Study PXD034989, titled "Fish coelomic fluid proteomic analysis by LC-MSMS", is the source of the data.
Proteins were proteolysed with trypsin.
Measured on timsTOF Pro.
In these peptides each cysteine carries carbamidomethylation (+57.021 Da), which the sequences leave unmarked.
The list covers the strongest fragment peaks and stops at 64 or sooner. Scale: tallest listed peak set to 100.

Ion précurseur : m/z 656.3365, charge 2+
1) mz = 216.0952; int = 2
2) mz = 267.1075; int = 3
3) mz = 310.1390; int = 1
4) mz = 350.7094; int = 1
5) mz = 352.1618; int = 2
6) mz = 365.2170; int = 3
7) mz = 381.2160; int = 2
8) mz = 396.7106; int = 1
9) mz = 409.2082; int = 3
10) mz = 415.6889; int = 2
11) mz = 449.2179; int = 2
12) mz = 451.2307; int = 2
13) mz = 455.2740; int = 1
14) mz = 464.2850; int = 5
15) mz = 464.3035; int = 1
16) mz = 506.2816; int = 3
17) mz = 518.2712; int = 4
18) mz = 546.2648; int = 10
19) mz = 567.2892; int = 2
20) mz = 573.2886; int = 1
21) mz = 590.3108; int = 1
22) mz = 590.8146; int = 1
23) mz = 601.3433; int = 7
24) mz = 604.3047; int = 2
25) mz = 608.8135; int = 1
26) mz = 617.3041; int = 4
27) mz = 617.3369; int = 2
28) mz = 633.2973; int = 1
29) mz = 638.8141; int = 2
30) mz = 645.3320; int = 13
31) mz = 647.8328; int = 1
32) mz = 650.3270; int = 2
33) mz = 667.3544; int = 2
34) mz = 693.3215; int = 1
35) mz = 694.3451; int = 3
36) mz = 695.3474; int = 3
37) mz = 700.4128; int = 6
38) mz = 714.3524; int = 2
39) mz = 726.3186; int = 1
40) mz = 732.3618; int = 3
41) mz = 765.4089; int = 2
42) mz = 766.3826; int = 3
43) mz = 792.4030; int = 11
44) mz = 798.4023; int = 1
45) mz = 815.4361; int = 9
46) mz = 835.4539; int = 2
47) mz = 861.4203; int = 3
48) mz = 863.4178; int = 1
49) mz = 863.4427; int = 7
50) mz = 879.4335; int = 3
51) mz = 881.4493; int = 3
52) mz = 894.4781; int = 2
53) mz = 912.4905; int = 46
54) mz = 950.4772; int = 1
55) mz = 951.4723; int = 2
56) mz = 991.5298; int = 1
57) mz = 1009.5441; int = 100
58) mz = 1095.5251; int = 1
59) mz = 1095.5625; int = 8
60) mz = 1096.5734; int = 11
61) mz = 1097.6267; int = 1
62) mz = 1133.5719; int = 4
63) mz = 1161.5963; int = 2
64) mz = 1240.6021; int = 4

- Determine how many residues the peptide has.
  Residues: 12.

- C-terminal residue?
  K, that is, lysine.

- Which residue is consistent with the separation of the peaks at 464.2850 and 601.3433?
  Observed 137.0583, residue mass 137.0589, matched to histidine (H).

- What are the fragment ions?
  [(1009.5441, "y9"), (912.4905, "y8"), (645.3320, "int PPDVHV"), (1096.5734, "y10"), (546.2648, "int PPDVH"), (815.4361, "y7"), (601.3433, "y5"), (700.4128, "y6"), (464.2850, "y4"), (695.3474, "int PDVHVF"), (409.2082, "int PPDV"), (365.2170, "y3"), (415.6889, "b8-H2O++"), (352.1618, "int DVH"), (894.4781, "y8-H2O"), (451.2307, "int DVHV"), (216.0952, "b2"), (350.7094, "y6++"), (590.8146, "y11-H2O++ M+1"), (991.5298, "y9-H2O"), (310.1390, "int PPD"), (693.3215, "b7-H2O"), (590.3108, "y11-H2O++")]

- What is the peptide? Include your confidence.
  NTSPPDVHVFAK
Certainty: almost certain

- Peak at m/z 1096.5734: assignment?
  What appears at m/z 1096.5734 is y10, namely the last 10 residues (SPPDVHVFAK), charge 1+.

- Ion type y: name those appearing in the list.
  y3, y4, y5, y6, y7, y8, y9 and y10.

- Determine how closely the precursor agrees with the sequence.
  Calculated m/z: 656.3382; error: -2.6 ppm.

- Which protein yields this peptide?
  Uncharacterized protein LOC113054732 (LOC113054732, A0A6P6KVF3, Carassius auratus), residues 1161 to 1172 (shared; other genes: 1).